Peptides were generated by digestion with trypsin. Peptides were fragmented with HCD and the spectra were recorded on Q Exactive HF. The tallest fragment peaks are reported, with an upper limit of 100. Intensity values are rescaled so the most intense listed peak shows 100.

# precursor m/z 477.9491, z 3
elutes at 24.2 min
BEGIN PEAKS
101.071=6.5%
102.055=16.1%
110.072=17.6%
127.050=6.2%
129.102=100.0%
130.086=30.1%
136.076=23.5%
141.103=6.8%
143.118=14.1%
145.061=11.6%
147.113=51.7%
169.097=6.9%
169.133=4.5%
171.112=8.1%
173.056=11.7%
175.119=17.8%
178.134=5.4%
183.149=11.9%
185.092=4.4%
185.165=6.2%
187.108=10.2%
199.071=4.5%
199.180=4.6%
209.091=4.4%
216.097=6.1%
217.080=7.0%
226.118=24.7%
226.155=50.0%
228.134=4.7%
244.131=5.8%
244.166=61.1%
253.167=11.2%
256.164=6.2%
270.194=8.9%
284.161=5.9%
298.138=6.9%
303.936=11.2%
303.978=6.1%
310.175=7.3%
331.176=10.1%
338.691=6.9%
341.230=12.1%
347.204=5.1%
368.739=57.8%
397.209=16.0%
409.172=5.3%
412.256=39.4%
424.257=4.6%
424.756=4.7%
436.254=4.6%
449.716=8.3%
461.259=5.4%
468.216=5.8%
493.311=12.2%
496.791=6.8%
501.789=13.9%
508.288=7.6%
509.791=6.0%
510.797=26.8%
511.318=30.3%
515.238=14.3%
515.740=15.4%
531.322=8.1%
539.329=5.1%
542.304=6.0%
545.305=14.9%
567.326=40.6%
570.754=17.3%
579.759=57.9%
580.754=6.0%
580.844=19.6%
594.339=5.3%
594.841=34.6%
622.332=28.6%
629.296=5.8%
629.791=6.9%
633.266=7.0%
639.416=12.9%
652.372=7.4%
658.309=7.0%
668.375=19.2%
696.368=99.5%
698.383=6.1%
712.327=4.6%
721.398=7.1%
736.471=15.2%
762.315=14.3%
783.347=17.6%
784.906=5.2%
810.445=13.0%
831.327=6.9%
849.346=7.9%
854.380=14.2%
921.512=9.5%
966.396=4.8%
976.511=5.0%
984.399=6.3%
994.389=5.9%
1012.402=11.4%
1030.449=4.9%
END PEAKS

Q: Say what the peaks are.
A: 102.055 [E immonium], 129.102 [y1-H2O], 130.086 [y1-NH3], 147.113 [y1], 226.155 [y2-H2O], 244.166 [y2], 253.167 [b2-NH3], 256.164 [y5++], 270.194 [b2], 284.161 [b5++], 298.138 [int APE], 341.230 [b3], 368.739 [y7++], 397.209 [b7++], 412.256 [y4], 424.257 [y8-H2O++], 424.756 [y8-NH3++], 461.259 [b8++], 493.311 [int PKVPA], 501.789 [b9-H2O++], 510.797 [b9++], 511.318 [y5], 539.329 [a5], 567.326 [b5], 594.841 [b11++], 639.416 [y6], 668.375 [a6], 696.368 [b6], 736.471 [y7], 921.512 [b8]

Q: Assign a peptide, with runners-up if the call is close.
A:
  IRAPEEPKVPAPK, probability 99%